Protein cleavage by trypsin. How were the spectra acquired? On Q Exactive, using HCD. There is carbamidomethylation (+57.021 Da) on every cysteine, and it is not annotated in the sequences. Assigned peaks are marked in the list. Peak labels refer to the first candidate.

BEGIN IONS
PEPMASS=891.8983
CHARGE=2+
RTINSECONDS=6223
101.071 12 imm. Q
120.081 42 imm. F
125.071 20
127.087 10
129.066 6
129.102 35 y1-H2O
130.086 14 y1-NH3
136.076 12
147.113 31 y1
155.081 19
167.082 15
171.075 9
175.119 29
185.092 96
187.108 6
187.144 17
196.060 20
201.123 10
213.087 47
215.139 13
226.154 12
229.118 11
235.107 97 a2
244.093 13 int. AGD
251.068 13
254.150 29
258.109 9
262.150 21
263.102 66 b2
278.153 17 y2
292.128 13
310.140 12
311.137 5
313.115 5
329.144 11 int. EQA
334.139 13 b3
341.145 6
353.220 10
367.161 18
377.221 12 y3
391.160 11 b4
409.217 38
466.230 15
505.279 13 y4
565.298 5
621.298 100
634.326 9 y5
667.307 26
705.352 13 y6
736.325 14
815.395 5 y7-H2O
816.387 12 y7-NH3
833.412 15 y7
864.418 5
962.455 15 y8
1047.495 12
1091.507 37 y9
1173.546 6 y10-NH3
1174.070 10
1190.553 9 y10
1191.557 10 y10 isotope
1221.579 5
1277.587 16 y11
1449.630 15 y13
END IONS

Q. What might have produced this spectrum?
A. DFAGDSVEEQAEQVMK
Confidence: very strong, 99%

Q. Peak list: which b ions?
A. b2, b3 and b4.

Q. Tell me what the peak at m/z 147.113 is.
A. m/z 147.113 is y1: the last residue (K), charge 1+.